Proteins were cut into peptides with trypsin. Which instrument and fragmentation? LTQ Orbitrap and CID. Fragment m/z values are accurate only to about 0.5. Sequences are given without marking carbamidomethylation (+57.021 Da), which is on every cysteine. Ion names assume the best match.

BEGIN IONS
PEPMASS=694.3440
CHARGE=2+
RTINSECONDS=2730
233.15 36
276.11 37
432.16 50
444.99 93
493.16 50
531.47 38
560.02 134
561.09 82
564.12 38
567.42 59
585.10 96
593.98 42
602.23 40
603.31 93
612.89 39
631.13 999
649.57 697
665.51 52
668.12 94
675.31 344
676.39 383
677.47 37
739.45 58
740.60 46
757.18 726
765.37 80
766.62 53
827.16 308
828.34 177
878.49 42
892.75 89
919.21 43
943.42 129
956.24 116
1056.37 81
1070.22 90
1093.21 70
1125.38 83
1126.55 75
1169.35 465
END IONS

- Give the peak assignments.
  y4 = 432.16 | y5 +E = 561.09 | y7 +PV = 757.18 | y9 +DA = 943.42 | y10 +I = 1056.37 | b4 = 444.99 | b5 +D = 560.02 | b6 +A = 631.13 | b8 +PV = 827.16 | b9 +E = 956.24 | b10 +N = 1070.22 | b11 +V = 1169.35

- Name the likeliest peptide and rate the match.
  ALM[Oxidation]IDAPVENVEA
Confidence in the match: confident

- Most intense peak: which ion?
  The annotation at m/z 631.13 is b6, which stands for the first 6 residues (ALMIDA), charge 1+.

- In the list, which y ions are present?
  y4, y5, y7, y9 and y10.